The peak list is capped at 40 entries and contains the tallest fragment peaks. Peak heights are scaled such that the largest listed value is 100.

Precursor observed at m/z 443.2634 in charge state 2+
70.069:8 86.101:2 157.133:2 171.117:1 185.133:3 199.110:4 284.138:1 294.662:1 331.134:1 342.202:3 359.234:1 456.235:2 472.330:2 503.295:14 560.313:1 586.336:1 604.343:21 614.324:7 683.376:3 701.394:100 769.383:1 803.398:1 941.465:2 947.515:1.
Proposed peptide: ALPTGSRAL (very high)
Modified residues: none; Calculated mass: 884.5080 Da; Precursor error: +4.8 ppm; Bond coverage: 5 of 8; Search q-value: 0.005; Protein: E3 ubiquitin-protein ligase MYCBP2 (MYCBP2, O75592); Protein positions: 1177-1185; Precursor neutral mass: 884.512 Da
Explained peaks:
mz,ion
701.394,y7
604.343,y6
503.295,y5
199.110,internal PT
683.376,b7
342.202,b7++
157.133,a2
586.336,y6-H2O
359.234,y3

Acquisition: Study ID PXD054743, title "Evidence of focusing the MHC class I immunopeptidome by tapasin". Species: Homo sapiens. The study asks whether the peptide-editing chaperone tapasin focuses the MHC class I peptide repertoire toward high-affinity ligands. MHC class I peptides were eluted from 721.220 cells engineered to express tapasin and one of three closely related allomorphs: HLA-B*44:02 (tapasin dependent), HLA-B*44:05 (tapasin independent) or HLA-B*44:05 W147A (tapasin dependent). The peptides of each line were fractionated into pools and analysed by mass spectrometry. Recorded for this sample: strain: LCL 721.220; material: B-lymphoblast cell line; genotype: HLA-B*44:05 with tapasin; extract: MHC class I immunoaffinity purified peptides, acid eluted; fraction: 1. The peptides were measured without protease digestion. Instrument of acquisition: TripleTOF 5600.